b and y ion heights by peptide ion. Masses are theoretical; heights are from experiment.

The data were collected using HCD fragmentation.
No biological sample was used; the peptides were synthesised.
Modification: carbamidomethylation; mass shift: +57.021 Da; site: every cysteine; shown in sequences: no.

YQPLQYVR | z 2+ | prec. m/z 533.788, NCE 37
175.119: 0.08 "y1"
274.187: 0.02 "y2"
292.129: 0.11 "b2"
388.227: 0.04 "y6++"
437.251: 0.06 "y3"
502.266: 0.05 "b4"
565.309: 0.15 "y4"
678.393: 0.11 "y5"
775.446: 1.00 "y6"

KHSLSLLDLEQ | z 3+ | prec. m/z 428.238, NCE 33
147.076: 1.00 "y1"
266.161: 0.10 "b2"
276.119: 0.01 "y2"
333.700: 0.07 "b6++"
353.193: 0.03 "b3"
390.242: 0.09 "b7++"
447.756: 0.58 "b8++"
466.277: 0.06 "b4"
504.298: 0.05 "b9++"
553.309: 0.07 "b5"
666.393: 0.17 "b6"
779.477: 0.09 "b7"
894.504: 0.47 "b8"
1007.588: 0.06 "b9"

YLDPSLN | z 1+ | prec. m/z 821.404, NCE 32
133.061: 0.12 "y1"
246.145: 0.29 "y2"
277.155: 0.16 "b2"
333.177: 0.09 "y3"
392.182: 0.35 "b3"
430.230: 1.00 "y4"
489.234: 0.03 "b4"
545.257: 0.17 "y5"
576.266: 0.12 "b5"
689.350: 0.14 "b6"

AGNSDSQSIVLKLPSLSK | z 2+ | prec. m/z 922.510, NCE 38
129.066: 0.07 "b2"
147.113: 0.11 "y1"
234.145: 0.29 "y2"
243.109: 0.12 "b3"
330.141: 0.09 "b4"
347.229: 0.13 "y3"
434.261: 0.09 "y4"
445.168: 0.09 "b5"
531.314: 1.00 "y5"
532.200: 0.06 "b6"
644.398: 0.32 "y6"
747.290: 0.04 "b8"
772.493: 0.14 "y7"
885.577: 0.16 "y8"
959.443: 0.03 "b10"
984.645: 0.15 "y9"
1097.729: 0.06 "y10"
1184.761: 0.07 "y11"

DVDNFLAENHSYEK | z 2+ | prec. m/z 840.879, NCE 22
591.241: 0.60 "b5"
676.318: 0.60 "y11++"
733.831: 0.80 "y12++"
777.353: 0.40 "y6"
906.395: 0.40 "y7"
977.432: 1.00 "y8"
1090.516: 0.80 "y9"

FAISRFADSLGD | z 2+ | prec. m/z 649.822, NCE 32
134.045: 0.32 "y1"
191.066: 0.63 "y2"
219.113: 0.43 "b2"
304.150: 0.11 "y3"
332.197: 0.03 "b3"
391.182: 0.02 "y4"
454.735: 0.06 "b8++"
498.251: 0.12 "b9++"
575.330: 0.12 "b5"
722.398: 0.06 "b6"
793.436: 0.18 "b7"
880.416: 0.06 "y8"
908.462: 0.46 "b8"
967.448: 0.33 "y9"
995.495: 1.00 "b9"
1080.532: 0.55 "y10"
1108.579: 0.30 "b10"
1151.569: 0.09 "y11"
1165.600: 0.05 "b11"

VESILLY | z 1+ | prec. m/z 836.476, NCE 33
182.081: 0.06 "y1"
229.118: 0.66 "b2"
295.165: 0.22 "y2"
316.150: 1.00 "b3"
429.234: 0.47 "b4"
542.318: 0.30 "b5"